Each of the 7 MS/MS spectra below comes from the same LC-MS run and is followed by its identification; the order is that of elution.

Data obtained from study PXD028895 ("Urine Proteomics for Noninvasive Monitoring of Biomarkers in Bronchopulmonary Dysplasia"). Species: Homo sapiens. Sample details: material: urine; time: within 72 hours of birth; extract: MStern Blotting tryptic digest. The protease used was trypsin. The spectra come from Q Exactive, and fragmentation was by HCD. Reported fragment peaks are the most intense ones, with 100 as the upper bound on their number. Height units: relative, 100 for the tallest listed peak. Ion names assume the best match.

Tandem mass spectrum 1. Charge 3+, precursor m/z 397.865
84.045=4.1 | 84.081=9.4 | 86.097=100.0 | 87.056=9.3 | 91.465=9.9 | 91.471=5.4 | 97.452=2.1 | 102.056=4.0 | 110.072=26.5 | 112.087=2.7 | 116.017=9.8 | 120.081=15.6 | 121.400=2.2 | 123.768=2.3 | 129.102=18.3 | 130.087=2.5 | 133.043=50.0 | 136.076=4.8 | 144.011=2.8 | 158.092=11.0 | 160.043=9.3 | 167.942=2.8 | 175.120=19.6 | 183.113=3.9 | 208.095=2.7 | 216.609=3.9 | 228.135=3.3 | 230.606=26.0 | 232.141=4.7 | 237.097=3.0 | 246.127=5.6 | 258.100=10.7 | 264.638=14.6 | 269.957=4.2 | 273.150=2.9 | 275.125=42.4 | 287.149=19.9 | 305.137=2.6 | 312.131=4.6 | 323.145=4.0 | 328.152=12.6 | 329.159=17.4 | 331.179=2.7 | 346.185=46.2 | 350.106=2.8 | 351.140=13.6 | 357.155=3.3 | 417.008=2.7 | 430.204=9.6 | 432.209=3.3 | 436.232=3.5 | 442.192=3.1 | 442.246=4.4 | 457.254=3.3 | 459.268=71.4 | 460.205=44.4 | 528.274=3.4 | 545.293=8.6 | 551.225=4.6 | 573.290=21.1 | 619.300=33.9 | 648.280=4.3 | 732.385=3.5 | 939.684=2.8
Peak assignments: Imm-L/I 86.097, Imm-N 87.056, Imm-H 110.072, Imm-R-NH3 112.087, Imm-C(cam) 133.043, y1-NH3 158.092, y1 175.120, NL internal 228.135, b4 2+ 230.606, y2 232.141, b2 275.125, b5 2+ 287.149, HAN internal 323.145, b3-H2O 328.152, y3-NH3 329.159, y3 346.185, a4 432.209, HANL internal 436.232, b4-H2O 442.192, y4-NH3 442.246, y4 459.268, b4 460.205, a5 545.293, b5 573.290, y5 619.300, y6 732.385
Suggested sequence: HHANLC[Carbamidomethyl]LNGR - 0.99
Mods: carbamidomethylation on C6 | Elemental formula: C48H78N20O14S | Taxon: Homo sapiens

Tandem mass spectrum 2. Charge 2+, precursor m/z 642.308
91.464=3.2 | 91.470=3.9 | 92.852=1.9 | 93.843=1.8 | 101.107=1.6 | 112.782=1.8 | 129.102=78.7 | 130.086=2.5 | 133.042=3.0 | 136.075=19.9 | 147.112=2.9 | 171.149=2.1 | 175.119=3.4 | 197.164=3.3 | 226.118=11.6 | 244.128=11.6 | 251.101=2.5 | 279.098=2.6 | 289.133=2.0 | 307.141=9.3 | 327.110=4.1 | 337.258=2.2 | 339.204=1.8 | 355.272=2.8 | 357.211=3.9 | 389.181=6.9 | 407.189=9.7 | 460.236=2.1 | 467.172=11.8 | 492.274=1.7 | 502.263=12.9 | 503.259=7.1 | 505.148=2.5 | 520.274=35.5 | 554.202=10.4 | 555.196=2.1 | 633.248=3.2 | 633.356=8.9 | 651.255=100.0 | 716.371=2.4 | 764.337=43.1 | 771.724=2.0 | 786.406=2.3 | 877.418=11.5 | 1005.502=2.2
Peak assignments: Imm-K 101.107, y1-H2O 129.102, y1-NH3 130.086, Imm-C(cam) 133.042, Imm-Y 136.075, y1 147.112, DK internal 244.128, a2 251.101, b2 279.098, y2-H2O 289.133, y2 307.141, DKI internal 357.211, b3-H2O 389.181, b3 407.189, y3 467.172, b4-H2O 502.263, y8 2+ 503.259, PSC[Carbamidomethyl]C[Carbamidomethyl] internal 505.148, b4 520.274, y4 554.202, y5-H2O 633.248, b5 633.356, y5 651.255, y6 764.337, y7 877.418, y8 1005.502
Suggested sequence: YDKIIPSC[Carbamidomethyl]C[Carbamidomethyl]K - 0.99
Mods: carbamidomethylation on C8 and carbamidomethylation on C9 | Elemental formula: C55H90N14O17S2 | Taxon: Homo sapiens

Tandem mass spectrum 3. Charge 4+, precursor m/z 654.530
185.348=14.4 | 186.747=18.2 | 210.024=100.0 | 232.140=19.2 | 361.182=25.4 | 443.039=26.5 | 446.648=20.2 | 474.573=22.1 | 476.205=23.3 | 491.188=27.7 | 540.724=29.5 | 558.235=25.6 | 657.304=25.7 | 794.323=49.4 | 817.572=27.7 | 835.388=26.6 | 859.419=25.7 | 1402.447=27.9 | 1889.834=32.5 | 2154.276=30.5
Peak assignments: y2 232.140, y3 361.182, y4 476.205, b5 558.235, b6 657.304, y14 2+ 794.323
Suggested sequence: KDGPC[Carbamidomethyl]VINGSPC[Carbamidomethyl]QHGGTC[Carbamidomethyl]VDDEGR - 0.90
Mods: carbamidomethylation on C5, carbamidomethylation on C12 and carbamidomethylation on C18 | Elemental formula: C102H163N35O40S3 | Taxon: Homo sapiens

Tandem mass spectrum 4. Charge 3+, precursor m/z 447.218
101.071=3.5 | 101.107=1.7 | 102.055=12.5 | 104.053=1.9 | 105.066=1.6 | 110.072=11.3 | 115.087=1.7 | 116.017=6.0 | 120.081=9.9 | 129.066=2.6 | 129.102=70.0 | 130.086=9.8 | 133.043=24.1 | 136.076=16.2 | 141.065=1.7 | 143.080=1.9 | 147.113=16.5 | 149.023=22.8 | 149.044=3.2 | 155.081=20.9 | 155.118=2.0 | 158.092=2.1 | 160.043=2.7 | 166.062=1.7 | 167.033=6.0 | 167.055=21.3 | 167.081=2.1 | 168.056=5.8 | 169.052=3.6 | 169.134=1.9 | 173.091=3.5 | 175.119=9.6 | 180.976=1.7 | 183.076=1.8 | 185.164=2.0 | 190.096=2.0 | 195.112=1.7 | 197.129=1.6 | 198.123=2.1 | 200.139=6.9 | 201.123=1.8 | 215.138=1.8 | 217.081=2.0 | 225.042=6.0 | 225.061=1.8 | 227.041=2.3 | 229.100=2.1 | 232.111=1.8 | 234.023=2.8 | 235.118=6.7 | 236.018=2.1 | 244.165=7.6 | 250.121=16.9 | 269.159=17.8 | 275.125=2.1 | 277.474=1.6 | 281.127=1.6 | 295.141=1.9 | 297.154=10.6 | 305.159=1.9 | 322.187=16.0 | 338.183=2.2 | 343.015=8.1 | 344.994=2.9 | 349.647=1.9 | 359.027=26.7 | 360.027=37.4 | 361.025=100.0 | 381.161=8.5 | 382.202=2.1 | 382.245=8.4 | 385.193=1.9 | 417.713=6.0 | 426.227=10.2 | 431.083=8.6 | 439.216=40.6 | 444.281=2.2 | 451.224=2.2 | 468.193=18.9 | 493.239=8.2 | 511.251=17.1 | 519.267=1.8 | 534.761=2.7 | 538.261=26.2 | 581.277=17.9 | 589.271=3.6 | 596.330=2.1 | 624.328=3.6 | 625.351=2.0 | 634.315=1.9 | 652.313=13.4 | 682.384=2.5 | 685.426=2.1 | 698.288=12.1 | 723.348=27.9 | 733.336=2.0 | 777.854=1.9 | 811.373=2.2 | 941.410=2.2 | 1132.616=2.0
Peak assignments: Imm-K 101.107, a1 102.055, Imm-F 120.081, Imm-C(cam) 133.043, y1-NH3 158.092, a2 173.091, y1 175.119, b2-H2O 183.076, y2-NH3 305.159, y2 322.187, y5 2+ 349.647, b4-H2O 382.202, y3 451.224, b5-H2O 511.251, y8 2+ 534.761, y4 538.261, b6-H2O 624.328, y5 698.288, y6 811.373
Suggested sequence: EAAKEIC[Carbamidomethyl]SEFR - 0.90
Mods: carbamidomethylation on C7 | Elemental formula: C56H90N16O20S | Taxon: Homo sapiens

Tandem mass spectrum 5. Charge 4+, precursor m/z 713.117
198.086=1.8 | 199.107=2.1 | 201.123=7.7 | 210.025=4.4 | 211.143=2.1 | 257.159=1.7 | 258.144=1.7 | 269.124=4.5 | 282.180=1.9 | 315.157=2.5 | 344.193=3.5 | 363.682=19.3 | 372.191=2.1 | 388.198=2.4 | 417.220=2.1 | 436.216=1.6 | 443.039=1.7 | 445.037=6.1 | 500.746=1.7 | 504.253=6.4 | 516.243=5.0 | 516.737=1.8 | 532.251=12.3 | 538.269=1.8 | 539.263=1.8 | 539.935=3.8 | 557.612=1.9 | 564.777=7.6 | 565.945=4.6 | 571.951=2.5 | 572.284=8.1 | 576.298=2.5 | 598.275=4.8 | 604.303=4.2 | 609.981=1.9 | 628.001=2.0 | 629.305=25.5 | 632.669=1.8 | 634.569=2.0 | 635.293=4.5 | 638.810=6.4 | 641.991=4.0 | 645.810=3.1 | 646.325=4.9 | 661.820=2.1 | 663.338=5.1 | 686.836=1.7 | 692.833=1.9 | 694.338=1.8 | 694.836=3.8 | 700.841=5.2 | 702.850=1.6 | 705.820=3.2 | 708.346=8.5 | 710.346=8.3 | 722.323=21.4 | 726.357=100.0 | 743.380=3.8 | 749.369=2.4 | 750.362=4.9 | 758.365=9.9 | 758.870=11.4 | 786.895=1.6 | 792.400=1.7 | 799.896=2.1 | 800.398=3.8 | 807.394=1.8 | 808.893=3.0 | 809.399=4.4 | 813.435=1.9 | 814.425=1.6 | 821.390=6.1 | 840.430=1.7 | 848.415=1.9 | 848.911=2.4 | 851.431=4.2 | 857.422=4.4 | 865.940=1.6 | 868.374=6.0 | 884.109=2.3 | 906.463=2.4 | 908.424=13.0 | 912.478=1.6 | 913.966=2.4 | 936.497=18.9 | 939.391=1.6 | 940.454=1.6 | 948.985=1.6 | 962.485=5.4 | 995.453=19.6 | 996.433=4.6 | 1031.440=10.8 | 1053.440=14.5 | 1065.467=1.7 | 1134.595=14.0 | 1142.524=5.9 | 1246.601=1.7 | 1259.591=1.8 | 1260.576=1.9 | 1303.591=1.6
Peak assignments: b2 201.123, y2-H2O 257.159, y2-NH3 258.144, y5 2+ 315.157, y6 2+ 363.682, QMK internal 388.198, y4 532.251, y5 629.305, PPVNTH internal 646.325, y6 726.357, y22 3+ 851.431, y8 936.497, y10 1134.595
Suggested sequence: TVPPPVNTHQEQMKQPTPLPPPC[Carbamidomethyl]QK - 0.90
Mods: carbamidomethylation on C23 | Elemental formula: C125H201N35O37S2 | Taxon: Homo sapiens

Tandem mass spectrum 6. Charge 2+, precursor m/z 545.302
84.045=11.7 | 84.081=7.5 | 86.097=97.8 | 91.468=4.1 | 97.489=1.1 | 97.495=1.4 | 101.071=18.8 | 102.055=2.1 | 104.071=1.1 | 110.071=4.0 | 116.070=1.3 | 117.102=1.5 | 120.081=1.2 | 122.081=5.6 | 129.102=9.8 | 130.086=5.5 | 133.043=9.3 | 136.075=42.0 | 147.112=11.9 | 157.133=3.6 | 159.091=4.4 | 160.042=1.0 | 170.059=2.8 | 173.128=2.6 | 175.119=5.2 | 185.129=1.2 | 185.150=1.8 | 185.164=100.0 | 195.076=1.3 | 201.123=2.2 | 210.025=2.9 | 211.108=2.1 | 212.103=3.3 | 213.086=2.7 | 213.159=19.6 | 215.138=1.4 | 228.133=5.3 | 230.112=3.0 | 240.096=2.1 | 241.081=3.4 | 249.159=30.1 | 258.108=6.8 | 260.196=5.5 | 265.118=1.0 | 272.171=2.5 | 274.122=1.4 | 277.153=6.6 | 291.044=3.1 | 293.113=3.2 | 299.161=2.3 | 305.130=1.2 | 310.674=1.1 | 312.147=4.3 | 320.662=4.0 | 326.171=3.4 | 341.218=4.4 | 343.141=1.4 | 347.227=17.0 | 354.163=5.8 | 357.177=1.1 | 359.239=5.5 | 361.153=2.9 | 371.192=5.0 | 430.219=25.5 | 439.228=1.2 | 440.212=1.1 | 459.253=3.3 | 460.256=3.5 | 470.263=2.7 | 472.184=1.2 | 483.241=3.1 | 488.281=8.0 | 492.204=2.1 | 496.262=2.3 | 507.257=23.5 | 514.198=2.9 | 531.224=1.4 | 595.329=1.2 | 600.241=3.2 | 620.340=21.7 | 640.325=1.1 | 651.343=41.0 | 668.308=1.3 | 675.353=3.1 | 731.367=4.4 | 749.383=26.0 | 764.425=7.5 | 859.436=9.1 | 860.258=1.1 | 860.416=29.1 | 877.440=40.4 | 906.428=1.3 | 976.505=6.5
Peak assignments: Imm-E-H2O 84.045, Imm-K-NH3 84.081, Imm-L/I 86.097, Imm-Q 101.071, Imm-E 102.055, y1-H2O 129.102, y1-NH3 130.086, Imm-C(cam) 133.043, y1 147.112, SL-CO internal 173.128, a2 185.164, SL internal 201.123, b2 213.159, VQ internal 228.133, QE-CO internal 230.112, QE-H2O internal 240.096, QE internal 258.108, y2 260.196, LC[Carbamidomethyl] internal 274.122, y5 2+ 310.674, b3 341.218, LC[Carbamidomethyl]S-H2O internal 343.141, y3 347.227, VQE internal 357.177, LC[Carbamidomethyl]S internal 361.153, QEL internal 371.192, y7-H2O 2+ 430.219, y7 2+ 439.228, b4 470.263, y4 507.257, QELC[Carbamidomethyl] internal 531.224, y5 620.340, y6-H2O 731.367, y6 749.383, y7-H2O 859.436, y7-NH3 860.416, y7 877.440, y8 976.505
Suggested sequence: LVQELC[Carbamidomethyl]SLK - 0.99
Mods: carbamidomethylation on C6 | Elemental formula: C47H84N12O15S | Taxon: Homo sapiens

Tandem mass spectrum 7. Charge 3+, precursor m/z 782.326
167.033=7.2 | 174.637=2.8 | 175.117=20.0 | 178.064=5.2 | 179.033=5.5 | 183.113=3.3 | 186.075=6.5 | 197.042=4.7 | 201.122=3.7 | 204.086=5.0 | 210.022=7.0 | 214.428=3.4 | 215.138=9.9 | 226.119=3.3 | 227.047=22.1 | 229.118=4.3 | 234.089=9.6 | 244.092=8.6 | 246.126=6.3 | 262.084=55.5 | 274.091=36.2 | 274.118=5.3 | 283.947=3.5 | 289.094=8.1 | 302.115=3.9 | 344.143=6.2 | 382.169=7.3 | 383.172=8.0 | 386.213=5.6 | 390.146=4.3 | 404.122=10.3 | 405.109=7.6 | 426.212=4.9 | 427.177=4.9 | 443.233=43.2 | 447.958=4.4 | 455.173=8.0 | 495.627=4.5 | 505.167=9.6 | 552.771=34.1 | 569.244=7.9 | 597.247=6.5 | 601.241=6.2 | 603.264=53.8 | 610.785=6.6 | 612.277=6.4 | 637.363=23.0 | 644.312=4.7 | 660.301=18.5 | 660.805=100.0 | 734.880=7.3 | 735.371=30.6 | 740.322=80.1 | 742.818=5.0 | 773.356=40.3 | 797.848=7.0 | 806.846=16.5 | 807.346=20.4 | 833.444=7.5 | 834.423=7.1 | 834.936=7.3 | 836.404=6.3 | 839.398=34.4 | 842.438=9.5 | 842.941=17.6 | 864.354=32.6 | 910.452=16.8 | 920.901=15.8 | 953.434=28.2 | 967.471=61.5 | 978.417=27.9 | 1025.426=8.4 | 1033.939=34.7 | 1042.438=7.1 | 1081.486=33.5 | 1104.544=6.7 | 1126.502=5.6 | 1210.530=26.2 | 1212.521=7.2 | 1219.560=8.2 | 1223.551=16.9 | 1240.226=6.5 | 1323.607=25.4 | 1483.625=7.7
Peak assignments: y1 175.117, DI-CO internal 201.122, DI internal 229.118, a2 234.089, QD internal 244.092, C[Carbamidomethyl]L-CO internal 246.126, b2 262.084, C[Carbamidomethyl]L internal 274.118, C[Carbamidomethyl]Q internal 289.094, DID internal 344.143, y3 386.213, b3 390.146, C[Carbamidomethyl]QD internal 404.122, y4-NH3 426.212, y4 443.233, b4 505.167, y10-NH3 2+ 597.247, y5 603.264, y6 740.322, y13-H2O 2+ 797.848, y13 2+ 806.846, y13 2+ M+1 807.346, y7 839.398, y14 2+ 864.354, y15 2+ 920.901, y8 953.434, y16 2+ 978.417, y17-NH3 2+ 1033.939, y17 2+ 1042.438, y9 1081.486, y10 1210.530, y11 1323.607, y12 1483.625
Suggested sequence: TC[Carbamidomethyl]QDIDEC[Carbamidomethyl]LEQNVHC[Carbamidomethyl]GPNR - 0.99
Mods: carbamidomethylation on C2, carbamidomethylation on C8 and carbamidomethylation on C15 | Elemental formula: C91H145N31O36S3 | Taxon: Homo sapiens